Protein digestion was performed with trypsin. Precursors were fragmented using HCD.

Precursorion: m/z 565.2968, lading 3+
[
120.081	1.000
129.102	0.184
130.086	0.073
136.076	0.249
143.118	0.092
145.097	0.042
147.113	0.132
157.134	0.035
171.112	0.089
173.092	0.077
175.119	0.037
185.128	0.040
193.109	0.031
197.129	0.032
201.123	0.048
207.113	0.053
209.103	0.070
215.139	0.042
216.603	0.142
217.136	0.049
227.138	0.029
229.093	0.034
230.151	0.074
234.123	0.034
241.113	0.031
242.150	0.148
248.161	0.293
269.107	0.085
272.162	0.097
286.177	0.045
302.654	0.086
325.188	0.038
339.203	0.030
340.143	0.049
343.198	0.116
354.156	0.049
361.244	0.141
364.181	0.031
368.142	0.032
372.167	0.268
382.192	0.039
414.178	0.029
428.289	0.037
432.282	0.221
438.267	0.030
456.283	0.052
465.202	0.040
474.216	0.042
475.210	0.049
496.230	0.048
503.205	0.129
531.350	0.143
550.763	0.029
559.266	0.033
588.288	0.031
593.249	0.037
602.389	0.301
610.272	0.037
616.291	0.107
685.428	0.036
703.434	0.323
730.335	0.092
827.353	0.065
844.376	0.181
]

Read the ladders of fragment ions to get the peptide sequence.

The precursor is at m/z 565.2968, its charge is 3+, and its neutral mass is 1692.869 Da.

The y ladder begins at 19.018 (water plus a proton) and is read from the C-terminus:
y1 147.113: +128.095 = K
y2 248.161: +101.048 = T
y3 361.244: +113.083 = L/I
y4 432.282: +71.038 = A
y5 531.350: +99.068 = V
y6 602.389: +71.039 = A
y7 703.434: +101.045 = T
Taking the last y ion from MH+ leaves 990.44 = residues left unassigned

b ions, from the N-terminus, starting at a proton (1.007):
b? 372.167: +371.160 = residues left unassigned
b? 503.205: +131.038 = M
b? 616.291: +113.086 = L/I
b? 730.335: +114.044 = N
b? 844.376: +114.041 = N

b 844.376 plus y 703.434 differs from the neutral mass plus two protons by 147.07 = F

So far the sequence reads [gap 371.160]MLNNFTAVALTK, with masses in place of the unread parts. L is written for L/I.

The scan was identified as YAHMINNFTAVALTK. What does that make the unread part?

YAH accounts for the 371.160 gap (calc. 371.159).
Peptide mass: 1692.866 Da (calculated).

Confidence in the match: 0.99
Peak annotations: 147.113 = y1, 248.161 = y2, 361.244 = y3, 432.282 = y4, 531.350 = y5, 602.389 = y6, 703.434 = y7, 372.167 = b3, 503.205 = b4, 616.291 = b5, 730.335 = b6, 844.376 = b7, 496.230 = b8²⁺, 129.102 = y1-H2O, 130.086 = y1-NH3, 230.151 = y2-H2O, 685.428 = y7-H2O, 354.156 = b3-H2O, 827.353 = b7-NH3, 414.178 = b7-NH3²⁺, 207.113 = a2, 475.210 = a4, 143.118 = internal AV-CO, 145.097 = internal TA-CO, 157.134 = internal AL-CO, 171.112 = internal AV, 173.092 = internal TA, 185.128 = internal AL, 197.129 = internal LT-H2O, 209.103 = internal AH, 215.139 = internal LT, 229.093 = internal NN, 241.113 = internal HM-CO, 242.150 = internal AVA, 269.107 = internal HM, 272.162 = internal TAV, 286.177 = internal ALT, 340.143 = internal AHM, 343.198 = internal TAVA, 382.192 = internal HMI, 120.081 = imm F, 136.076 = imm Y